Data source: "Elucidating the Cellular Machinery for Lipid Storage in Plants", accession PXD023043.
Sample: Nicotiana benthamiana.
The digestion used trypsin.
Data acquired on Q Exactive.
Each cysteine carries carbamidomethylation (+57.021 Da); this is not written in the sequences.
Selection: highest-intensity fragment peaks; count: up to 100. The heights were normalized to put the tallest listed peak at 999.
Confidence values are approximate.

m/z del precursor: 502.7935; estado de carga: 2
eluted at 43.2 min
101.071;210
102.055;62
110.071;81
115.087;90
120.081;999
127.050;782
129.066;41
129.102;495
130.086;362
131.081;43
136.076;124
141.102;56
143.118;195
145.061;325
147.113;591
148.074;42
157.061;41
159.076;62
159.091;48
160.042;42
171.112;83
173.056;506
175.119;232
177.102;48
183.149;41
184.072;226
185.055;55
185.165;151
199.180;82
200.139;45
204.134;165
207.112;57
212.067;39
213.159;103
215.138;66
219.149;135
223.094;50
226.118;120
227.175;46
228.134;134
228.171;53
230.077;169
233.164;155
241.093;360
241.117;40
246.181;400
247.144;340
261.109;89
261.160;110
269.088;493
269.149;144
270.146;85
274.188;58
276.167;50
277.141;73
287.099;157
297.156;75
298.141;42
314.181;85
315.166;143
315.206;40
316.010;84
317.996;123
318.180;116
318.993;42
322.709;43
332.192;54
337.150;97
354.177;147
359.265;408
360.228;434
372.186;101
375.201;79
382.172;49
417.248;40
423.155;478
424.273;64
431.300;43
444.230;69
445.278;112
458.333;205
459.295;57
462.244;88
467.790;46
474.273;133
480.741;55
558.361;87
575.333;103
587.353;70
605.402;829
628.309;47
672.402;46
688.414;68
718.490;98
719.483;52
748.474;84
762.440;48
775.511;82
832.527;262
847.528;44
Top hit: GDGGIFVLVK
How sure: uncertain, 50%
Alternatives: GDGGLFVLVK [uncertain, 50%]
The sequence fits with Ile and with Leu.
Assigned peaks, assuming the first: 120.08: Imm-F, 129.10: y1-H2O, 130.09: y1-NH3, 143.12: internal GI-CO, 145.06: a2, 147.11: y1, 171.11: internal GI, 173.06: b2, 185.17: internal VL-CO, 212.07: b3-H2O, 213.16: internal VL, 219.15: internal FV-CO, 228.13: internal GGI, 228.17: y2-H2O, 230.08: b3, 233.16: internal IF-CO, 246.18: y2, 247.14: internal FV, 261.16: internal IF, 269.09: b4-H2O, 287.10: b4, 318.18: internal GIF, 359.27: y3, 360.23: internal IFV, 375.20: internal GGIF, 382.17: b5-H2O, 417.25: internal GIFV, 458.33: y4, 459.30: internal FVLV, 605.40: y5, 628.31: b7-H2O, 718.49: y6, 775.51: y7, 832.53: y8